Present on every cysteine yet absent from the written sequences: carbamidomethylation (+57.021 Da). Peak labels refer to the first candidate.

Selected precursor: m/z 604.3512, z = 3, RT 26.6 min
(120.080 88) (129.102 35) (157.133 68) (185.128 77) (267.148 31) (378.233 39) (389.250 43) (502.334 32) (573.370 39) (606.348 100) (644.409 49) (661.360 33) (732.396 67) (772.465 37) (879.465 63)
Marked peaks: 157.133: a2; 185.128: b2; 389.250: y3; 502.334: y4; 573.370: y5; 644.409: y6; 772.465: y7
Candidate peptides:
#1 LAEALKGVDAAQAALLTR (prob. 90%)
PTMs: none
Chemical formula: C79H139N23O25
Error: +0.3 ppm
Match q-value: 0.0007
Measured neutral mass: 1810.032 Da
Order not shown by the fragments: L1-A2, E3-A11, L16-R18

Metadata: Conditions of this sample: material: biological traces on historical clothing; extract: SDS-PAGE single band, trypsin digest. Cleaved with trypsin. The peptides were measured on Orbitrap Astral.